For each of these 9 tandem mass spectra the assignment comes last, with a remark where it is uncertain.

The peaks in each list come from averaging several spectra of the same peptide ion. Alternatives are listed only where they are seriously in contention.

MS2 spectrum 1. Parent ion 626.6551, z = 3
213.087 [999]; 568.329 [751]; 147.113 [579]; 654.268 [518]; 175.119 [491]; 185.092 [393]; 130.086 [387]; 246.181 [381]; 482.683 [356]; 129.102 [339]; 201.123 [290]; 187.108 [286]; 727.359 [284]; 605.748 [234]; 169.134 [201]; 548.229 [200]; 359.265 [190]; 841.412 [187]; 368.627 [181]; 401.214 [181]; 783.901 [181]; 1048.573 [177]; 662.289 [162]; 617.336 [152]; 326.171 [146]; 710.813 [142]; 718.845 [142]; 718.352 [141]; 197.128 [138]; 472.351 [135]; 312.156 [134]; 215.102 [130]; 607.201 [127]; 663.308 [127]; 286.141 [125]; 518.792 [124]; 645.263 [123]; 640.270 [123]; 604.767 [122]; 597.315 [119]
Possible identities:
1. VPDIGADEVEITEILVK, carrying a potassium ion in place of a proton (+37.956 Da) at an undetermined site (near certain, 99%)
Peak assignments:
y1: 147.113
y2: 246.181
y3: 359.265
y4: 472.351
y13++: 727.359
y14++: 783.901
y15++: 841.412
b2: 197.128
b3: 312.156
y1-H2O: 129.102
y1-NH3: 130.086
y13-H2O++: 718.352
y13-NH3++: 718.845
a2: 169.134
DIG internal: 286.141
PDI internal: 326.171

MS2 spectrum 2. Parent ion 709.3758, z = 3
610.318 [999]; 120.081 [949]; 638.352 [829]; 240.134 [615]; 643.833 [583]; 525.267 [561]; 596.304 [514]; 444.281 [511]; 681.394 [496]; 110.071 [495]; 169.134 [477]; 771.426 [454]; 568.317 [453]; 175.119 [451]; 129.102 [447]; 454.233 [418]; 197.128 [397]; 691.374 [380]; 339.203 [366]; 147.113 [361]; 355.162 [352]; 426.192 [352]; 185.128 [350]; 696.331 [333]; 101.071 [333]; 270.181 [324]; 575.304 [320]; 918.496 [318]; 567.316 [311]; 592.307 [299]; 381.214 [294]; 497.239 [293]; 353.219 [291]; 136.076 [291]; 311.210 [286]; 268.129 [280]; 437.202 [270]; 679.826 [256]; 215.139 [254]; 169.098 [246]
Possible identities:
1. TLSHEQIAQSLFPVGELEK (very likely, 90%)
Calculated monoisotopic mass: 2125.1055 Da; Backbone bonds with an ion: 6 of 18; Residues whose order the peaks leave open: T1-L2, S3-Q6, I7-L11, P13-V14, G15-E18
Peak assignments:
y1: 147.113
y5: 575.304
y7: 771.426
y8: 918.496
b2: 215.139
b6: 696.331
y1-H2O: 129.102
b2-H2O: 197.128
b11-NH3++: 596.304
Imm-Q: 101.071
Imm-H: 110.071
Imm-F: 120.081

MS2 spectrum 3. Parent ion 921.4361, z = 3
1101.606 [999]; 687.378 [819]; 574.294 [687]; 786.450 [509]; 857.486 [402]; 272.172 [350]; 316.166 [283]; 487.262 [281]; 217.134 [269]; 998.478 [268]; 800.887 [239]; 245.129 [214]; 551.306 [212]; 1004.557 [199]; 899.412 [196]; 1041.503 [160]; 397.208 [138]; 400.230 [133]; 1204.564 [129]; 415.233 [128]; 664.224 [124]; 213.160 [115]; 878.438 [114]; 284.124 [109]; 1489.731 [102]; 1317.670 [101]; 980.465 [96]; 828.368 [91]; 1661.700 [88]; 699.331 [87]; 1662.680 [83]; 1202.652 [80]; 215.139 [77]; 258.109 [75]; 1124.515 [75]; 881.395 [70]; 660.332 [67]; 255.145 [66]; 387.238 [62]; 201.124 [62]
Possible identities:
1. VLGEN(deam)GQEAVGSMGDDTPFAVLSSQPR (likely, 70%)
2. VLGENGQ(deam)EAVGSMGDDTPFAVLSSQPR (long shot, 30%)
Peak assignments for the first candidate:
y2: 272.172
y3: 400.230
y4: 487.262
y5: 574.294
y6: 687.378
y7: 786.450
y8: 857.486
y9: 1004.557
y10: 1101.606
y10++: 551.306
y11: 1202.652
y12: 1317.670
y14: 1489.731
b2: 213.160
b7: 699.331
b8: 828.368
b9: 899.412
b10: 998.478
b17: 1661.700
y2-NH3: 255.145
b9-H2O: 881.395
b10-H2O: 980.465
b12-H2O: 1124.515
LS internal: 201.124
PF-CO internal: 217.134
PF internal: 245.129
QE internal: 258.109
PFA internal: 316.166
PFAV internal: 415.233
b17 isotope: 1662.680

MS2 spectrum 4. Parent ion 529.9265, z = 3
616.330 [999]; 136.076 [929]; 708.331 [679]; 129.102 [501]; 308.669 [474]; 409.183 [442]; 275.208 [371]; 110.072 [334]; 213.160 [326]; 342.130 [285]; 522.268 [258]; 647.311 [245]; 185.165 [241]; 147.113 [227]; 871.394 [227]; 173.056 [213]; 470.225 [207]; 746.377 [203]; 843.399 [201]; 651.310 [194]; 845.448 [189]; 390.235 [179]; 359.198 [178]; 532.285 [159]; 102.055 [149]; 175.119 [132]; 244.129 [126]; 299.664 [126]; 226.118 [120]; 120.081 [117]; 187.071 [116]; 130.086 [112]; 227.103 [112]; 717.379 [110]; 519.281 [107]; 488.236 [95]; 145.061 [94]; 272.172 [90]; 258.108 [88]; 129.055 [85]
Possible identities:
1. (carb)-EVHIEGYTPEDKK (near certain, 99%)
Calculated monoisotopic mass: 1586.7577 Da; Backbone bonds with an ion: 11 of 12; Residues whose order the peaks leave open: V2-H3
Peak assignments:
y1: 147.113
y2: 275.208
y3: 390.235
y4: 519.281
y5: 616.330
y5++: 308.669
y6: 717.379
b1: 173.056
b3: 409.183
b4: 522.268
b5: 651.310
b6: 708.331
b7: 871.394
y1-H2O: 129.102
y1-NH3: 130.086
y5-H2O++: 299.664
a1: 145.061
a2: 244.129
a7: 843.399
EG internal: 187.071
PE internal: 227.103
PED internal: 342.130
PEDK internal: 470.225
Imm-E: 102.055
Imm-H: 110.072
Imm-Y: 136.076

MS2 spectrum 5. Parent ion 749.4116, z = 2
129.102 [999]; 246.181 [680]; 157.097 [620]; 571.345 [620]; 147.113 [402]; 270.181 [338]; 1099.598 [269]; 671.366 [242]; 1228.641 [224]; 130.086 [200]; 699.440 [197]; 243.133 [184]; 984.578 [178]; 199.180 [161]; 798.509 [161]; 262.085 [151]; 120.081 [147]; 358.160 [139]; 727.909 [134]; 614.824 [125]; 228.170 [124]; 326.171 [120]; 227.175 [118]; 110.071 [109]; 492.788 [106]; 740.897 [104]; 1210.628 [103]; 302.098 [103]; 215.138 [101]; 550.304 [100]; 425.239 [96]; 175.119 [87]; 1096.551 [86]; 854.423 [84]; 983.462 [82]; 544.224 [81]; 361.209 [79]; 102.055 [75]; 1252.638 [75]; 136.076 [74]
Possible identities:
1. ILE(co2)NGEVKPLDVK (near certain, 98%)
Calculated monoisotopic mass: 1496.8086 Da; Backbone bonds with an ion: 8 of 12; Residues whose order the peaks leave open: E3-N4, G5-E6, P9-L10
Peak assignments:
y1: 147.113
y2: 246.181
y3: 361.209
y5: 571.345
y6: 699.440
y7: 798.509
y9: 984.578
y9++: 492.788
b2: 227.175
b11: 1252.638
y1-H2O: 129.102
y1-NH3: 130.086
y2-H2O: 228.170
a2: 199.180
precursor-NH3++: 740.897
PLD internal: 326.171
PLDV internal: 425.239
Imm-E: 102.055

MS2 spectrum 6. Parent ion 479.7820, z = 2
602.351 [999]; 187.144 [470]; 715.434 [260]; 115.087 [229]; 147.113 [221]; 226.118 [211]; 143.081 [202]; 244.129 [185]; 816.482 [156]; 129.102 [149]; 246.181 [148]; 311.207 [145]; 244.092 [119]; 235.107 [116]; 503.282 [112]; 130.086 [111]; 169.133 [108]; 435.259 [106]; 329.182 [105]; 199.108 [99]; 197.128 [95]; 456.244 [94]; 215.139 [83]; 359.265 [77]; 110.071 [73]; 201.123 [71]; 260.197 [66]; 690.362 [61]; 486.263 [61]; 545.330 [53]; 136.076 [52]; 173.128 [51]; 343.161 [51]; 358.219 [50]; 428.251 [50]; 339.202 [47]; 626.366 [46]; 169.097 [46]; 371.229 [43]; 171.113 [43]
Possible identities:
1. AATIGADIVK (near certain, 99%)
Calculated monoisotopic mass: 957.5495 Da; Backbone bonds with an ion: 7 of 9; Residues whose order the peaks leave open: A6-D7
Peak assignments:
y1: 147.113
y2: 246.181
y3: 359.265
y5: 545.330
y6: 602.351
y7: 715.434
y7++: 358.219
y8: 816.482
b2: 143.081
b3: 244.129
y1-H2O: 129.102
y1-NH3: 130.086
y9-H2O++: 435.259
b3-H2O: 226.118
b4-H2O: 339.202
a2: 115.087
IG internal: 171.113
TI-CO internal: 187.144
TI-H2O internal: 197.128
TI internal: 215.139
GAD internal: 244.092

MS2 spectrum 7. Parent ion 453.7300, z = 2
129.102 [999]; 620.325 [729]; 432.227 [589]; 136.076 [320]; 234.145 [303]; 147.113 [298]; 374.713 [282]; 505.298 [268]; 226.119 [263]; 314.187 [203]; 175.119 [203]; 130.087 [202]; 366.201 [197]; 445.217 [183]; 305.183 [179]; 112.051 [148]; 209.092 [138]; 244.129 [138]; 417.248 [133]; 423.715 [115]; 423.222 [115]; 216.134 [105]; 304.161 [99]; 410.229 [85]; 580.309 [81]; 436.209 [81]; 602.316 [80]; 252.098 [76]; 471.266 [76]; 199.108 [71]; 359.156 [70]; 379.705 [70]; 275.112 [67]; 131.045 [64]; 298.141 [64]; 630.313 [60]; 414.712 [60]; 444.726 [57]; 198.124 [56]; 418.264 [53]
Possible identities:
1. (carb)-DKDSLASK (very likely, 95%)
2. DK(carb)DSLASK (long shot, 5%)
Calculated monoisotopic mass: 905.4454 Da; Backbone bonds with an ion: 7 of 7; Residues whose order the peaks leave open: none
Peak assignments for the first candidate:
y1: 147.113
y2: 234.145
y3: 305.183
y4: 418.264
y5: 505.298
y6: 620.325
y7++: 374.713
y1-H2O: 129.102
y1-NH3: 130.087
y2-H2O: 216.134
y6-H2O: 602.316
y7-NH3++: 366.201
a1: 131.045
precursor-H2O++: 444.726
precursor-NH3++: 445.217
KD internal: 244.129

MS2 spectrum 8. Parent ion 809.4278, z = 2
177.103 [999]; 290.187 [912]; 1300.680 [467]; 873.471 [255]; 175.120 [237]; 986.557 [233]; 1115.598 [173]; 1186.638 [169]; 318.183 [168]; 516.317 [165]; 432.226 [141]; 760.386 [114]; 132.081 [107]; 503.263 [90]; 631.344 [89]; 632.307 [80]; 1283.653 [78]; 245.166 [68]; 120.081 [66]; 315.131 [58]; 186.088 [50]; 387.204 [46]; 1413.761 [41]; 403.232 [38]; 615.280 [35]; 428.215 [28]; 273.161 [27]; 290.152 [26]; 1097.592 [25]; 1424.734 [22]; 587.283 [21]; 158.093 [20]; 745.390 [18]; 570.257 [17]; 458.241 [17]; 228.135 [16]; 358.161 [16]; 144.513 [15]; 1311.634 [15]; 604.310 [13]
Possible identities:
1. (cam)-FLNAEIIEDILDR (near certain, 99%)
Calculated monoisotopic mass: 1616.8410 Da; Backbone bonds with an ion: 11 of 12; Residues whose order the peaks leave open: L11-D12
Peak assignments:
y1: 175.120
y3: 403.232
y4: 516.317
y5: 631.344
y6: 760.386
y7: 873.471
y8: 986.557
y9: 1115.598
y10: 1186.638
y11: 1300.680
y12: 1413.761
b2: 318.183
b3: 432.226
b4: 503.263
b5: 632.307
b6: 745.390
y1-NH3: 158.093
y9-H2O: 1097.592
y11-NH3: 1283.653
b5-NH3: 615.280
a1: 177.103
a2: 290.187
a5: 604.310
NA internal: 186.088
LN internal: 228.135
NAE internal: 315.131
IED internal: 358.161
LNAE internal: 428.215
Imm-F: 120.081

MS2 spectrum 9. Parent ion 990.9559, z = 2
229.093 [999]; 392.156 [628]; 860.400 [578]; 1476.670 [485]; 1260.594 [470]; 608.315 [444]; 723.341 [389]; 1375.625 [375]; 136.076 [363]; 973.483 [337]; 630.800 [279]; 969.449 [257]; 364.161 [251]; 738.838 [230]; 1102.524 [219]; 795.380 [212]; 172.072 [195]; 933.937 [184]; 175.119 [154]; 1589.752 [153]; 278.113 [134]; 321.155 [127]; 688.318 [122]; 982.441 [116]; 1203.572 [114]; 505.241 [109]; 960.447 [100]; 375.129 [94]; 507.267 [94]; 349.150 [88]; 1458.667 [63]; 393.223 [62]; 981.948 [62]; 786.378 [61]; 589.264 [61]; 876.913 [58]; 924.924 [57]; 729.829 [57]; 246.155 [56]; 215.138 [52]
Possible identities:
1. (carb)-AGGYLTDGTELHDTNFAR (near certain, 99%)
Calculated monoisotopic mass: 1979.8973 Da; Backbone bonds with an ion: 17 of 17; Residues whose order the peaks leave open: none
Peak assignments:
y1: 175.119
y2: 246.155
y3: 393.223
y4: 507.267
y5: 608.315
y6: 723.341
y7: 860.400
y8: 973.483
y9: 1102.524
y10: 1203.572
y11: 1260.594
y11++: 630.800
y12: 1375.625
y12++: 688.318
y13: 1476.670
y13++: 738.838
y14: 1589.752
y14++: 795.380
y15++: 876.913
y17++: 933.937
b2: 172.072
b3: 229.093
b4: 392.156
b5: 505.241
y13-H2O: 1458.667
y13-H2O++: 729.829
y14-H2O++: 786.378
y17-H2O++: 924.924
a4: 364.161
precursor-H2O++: 981.948
precursor-NH3++: 982.441
LT internal: 215.138
GGY internal: 278.113
Imm-Y: 136.076

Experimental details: The sample was prepared from Escherichia coli. Peptide fragmentation: HCD.